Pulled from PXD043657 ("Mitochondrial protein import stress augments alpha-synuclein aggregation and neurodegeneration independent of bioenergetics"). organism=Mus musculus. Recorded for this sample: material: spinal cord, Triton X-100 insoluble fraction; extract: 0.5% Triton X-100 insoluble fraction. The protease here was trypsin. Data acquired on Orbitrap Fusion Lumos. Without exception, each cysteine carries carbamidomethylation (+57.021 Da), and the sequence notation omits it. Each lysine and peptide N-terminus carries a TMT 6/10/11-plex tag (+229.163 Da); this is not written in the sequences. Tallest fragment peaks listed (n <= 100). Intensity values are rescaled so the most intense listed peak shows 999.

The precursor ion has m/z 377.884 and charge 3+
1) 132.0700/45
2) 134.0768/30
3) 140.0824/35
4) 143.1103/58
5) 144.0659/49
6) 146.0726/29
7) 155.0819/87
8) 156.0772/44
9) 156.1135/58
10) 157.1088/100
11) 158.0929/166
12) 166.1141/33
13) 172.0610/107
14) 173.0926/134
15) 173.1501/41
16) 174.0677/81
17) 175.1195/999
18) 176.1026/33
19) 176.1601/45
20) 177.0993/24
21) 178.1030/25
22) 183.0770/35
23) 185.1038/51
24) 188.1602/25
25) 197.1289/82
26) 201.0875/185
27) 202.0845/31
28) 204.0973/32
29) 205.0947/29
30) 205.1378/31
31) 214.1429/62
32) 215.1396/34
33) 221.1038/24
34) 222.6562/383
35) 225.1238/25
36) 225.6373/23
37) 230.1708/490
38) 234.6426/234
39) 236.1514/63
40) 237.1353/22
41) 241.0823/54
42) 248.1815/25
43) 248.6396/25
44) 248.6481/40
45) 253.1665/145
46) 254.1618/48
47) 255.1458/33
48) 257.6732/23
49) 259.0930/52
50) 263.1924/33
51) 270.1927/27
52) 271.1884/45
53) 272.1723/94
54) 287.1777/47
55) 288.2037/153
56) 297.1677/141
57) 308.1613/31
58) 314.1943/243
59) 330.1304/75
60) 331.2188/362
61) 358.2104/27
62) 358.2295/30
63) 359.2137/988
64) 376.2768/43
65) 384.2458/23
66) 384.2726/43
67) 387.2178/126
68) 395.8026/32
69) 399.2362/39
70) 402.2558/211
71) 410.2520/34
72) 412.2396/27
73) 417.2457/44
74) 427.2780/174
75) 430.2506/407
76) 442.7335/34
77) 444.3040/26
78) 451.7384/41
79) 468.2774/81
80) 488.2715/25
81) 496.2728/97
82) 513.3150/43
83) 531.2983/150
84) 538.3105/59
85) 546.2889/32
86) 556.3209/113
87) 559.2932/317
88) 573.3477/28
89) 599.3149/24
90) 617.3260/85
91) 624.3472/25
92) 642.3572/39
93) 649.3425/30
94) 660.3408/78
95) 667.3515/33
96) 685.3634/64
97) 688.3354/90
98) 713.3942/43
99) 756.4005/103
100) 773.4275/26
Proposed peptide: EAEEIRR (confidence 0.99)
Theoretical neutral mass: 1130.6247 Da | Cleavages seen: 6 of 6 | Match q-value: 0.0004 | Source protein: Rho guanine nucleotide exchange factor 2 (Arhgef2, Q60875) | Protein positions: 851-857 | Species: Mus musculus | Observed mass: 1130.630 Da
Peaks accounted for: 175.12 y(1); 359.21 b(1); 230.17 intact tag; 430.25 b(2); 222.66 y(3)++; 331.22 y(2); 559.29 b(3); 314.19 y(2)-NH3; 402.26 a(2); 201.09 int(AE); 427.28 y(3)-NH3; 158.09 y(1)-NH3; 531.30 a(3); 173.09 int(AE-CO); 387.22 y(6)++; 556.32 y(4)-NH3; 756.40 y(6)-NH3; 157.11 y(1)-H2O; 688.34 b(4); 660.34 a(4); 330.13 int(AEE); 685.36 y(5)-NH3; 214.14 y(3)-NH3++; 241.08 int(EE-H2O); 259.09 int(EE); 287.18 y(4)++; 399.24 int(EIR); 183.08 int(AE-H2O); 166.11 y(2)++; 573.35 y(4); 270.19 int(IR); 412.24 b(2)-H2O; 773.43 y(6); 444.30 y(3)